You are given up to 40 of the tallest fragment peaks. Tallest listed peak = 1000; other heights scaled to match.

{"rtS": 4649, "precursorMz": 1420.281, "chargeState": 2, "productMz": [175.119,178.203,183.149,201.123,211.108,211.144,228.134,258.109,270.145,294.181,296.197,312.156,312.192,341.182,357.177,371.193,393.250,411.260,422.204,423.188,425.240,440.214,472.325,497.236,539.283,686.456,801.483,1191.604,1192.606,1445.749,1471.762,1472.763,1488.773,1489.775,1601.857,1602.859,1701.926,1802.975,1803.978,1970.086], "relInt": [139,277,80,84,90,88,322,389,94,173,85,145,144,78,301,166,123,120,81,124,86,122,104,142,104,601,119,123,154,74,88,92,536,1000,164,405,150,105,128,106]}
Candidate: VQELSLSAPLTVLPTVTC(cam)EDTIAILR (prob. 0.90)
Modifications: carbamidomethylation on C18 | Elemental formula: C125H215N31O41S | Explained intensity: 45% | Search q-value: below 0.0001 | Source protein: Cystathionine beta-synthase (Cbs, Q91WT9) | Location: 410-435 | Protein's organism: Mus musculus | Precursor neutral mass: 2838.547 Da | Order not fixed by the main ion series: V1-Q2, L4-V12, P14-V16, T17-E19, T21-I22, A23-L25
Annotation:
y1: 175.119
b2-NH3: 211.108
b2: 228.134
int PLT-H2O: 294.181
int PLT: 312.192
b3: 357.177
int QEL: 371.193
int PLTV: 411.260
y4: 472.325
b5-H2O: 539.283
y6: 686.456
y7: 801.483
y10: 1191.604
y10 iso1: 1192.606
y13: 1488.773
y14: 1601.857

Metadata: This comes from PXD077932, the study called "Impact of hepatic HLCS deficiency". Species sampled: Mus musculus. The sample: run type: fraction series; material: liver; genotype: Hlcs floxed; time: 24 h fasted; tmt mix: eGFP-injected control and iCre-injected Hlcs liver knockout; fraction: 3. Protease: trypsin. Which instrument and fragmentation? Orbitrap Fusion Lumos and HCD.